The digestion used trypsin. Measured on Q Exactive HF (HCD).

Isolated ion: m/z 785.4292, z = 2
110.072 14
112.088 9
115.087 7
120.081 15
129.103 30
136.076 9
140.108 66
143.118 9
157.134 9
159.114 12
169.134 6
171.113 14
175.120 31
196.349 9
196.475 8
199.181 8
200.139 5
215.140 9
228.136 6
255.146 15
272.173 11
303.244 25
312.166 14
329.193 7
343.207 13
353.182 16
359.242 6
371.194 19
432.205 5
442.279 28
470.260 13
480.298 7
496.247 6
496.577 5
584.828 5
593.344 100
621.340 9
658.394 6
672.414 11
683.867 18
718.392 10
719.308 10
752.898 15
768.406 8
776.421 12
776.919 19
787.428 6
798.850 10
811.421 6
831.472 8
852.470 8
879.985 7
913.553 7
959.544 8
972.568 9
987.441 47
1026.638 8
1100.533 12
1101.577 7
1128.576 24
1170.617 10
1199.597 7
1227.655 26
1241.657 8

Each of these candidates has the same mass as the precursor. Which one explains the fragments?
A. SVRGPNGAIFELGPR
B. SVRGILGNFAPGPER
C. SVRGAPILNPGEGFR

A: SVRGPNGAIFELGPR.

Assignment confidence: confident
Annotation: 112.088 R-NH3 immonium, 120.081 F immonium, 159.114 a2, 175.120 y1, 255.146 y2-NH3, 272.173 y2, 312.166 y3-NH3, 329.193 y3, 343.207 b3, 442.279 y4, 621.340 b12++, 683.867 y13-NH3++, 718.392 y6, 776.421 p-H2O++, 776.919 p-NH3++, 831.472 y7, 852.470 b9, 959.544 y9, 1128.576 b11, 1170.617 y11, 1227.655 y12, 1241.657 b12